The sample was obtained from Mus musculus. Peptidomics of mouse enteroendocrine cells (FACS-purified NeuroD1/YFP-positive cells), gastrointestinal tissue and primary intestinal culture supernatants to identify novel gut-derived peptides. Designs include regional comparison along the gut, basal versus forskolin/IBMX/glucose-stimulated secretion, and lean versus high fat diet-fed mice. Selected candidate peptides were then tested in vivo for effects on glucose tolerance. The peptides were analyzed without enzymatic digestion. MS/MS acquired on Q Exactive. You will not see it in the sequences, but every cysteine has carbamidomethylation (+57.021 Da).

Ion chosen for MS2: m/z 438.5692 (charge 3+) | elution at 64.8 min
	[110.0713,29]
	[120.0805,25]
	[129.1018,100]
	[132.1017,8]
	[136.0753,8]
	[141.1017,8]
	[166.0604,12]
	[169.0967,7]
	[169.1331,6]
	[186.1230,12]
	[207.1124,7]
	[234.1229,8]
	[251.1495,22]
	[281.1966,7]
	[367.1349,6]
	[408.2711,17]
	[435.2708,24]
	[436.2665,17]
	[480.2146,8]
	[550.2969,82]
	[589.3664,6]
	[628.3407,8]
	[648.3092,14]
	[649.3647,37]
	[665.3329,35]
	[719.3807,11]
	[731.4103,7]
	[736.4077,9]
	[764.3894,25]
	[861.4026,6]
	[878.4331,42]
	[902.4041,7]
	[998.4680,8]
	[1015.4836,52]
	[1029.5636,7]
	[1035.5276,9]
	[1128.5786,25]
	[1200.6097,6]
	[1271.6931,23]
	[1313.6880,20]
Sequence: GKIHNDVDRFL [0.99]
PTMs: none
Chemical formula: C58H92N18O17
Precursor error: -2.3 ppm
Bonds covered: 9 of 10
Organism: Mus musculus
Observed mass: 1312.686 Da
Peak labels: y4+ = 550.2969 | y8+ = 1015.4836 | y7+ = 878.4331 | y5+ = 649.3647 | b6+ = 665.3329 | H immonium = 110.0713 | F immonium = 120.0805 | y6+ = 764.3894 | y9+ = 1128.5786 | y3+ = 435.2708 | int. IH = 251.1495 | p+ = 1313.6880 | b4+ = 436.2665 | a4+ = 408.2711 | b6-NH3+ = 648.3092 | b2+ = 186.1230 | b9+ = 1035.5276 | y8-NH3+ = 998.4680 | int. IHND = 480.2146 | y1+ = 132.1017 | b3-H2O++ = 141.1017 | b2-NH3+ = 169.0967 | b3-H2O+ = 281.1966 | y7-NH3+ = 861.4026 | int. HND = 367.1349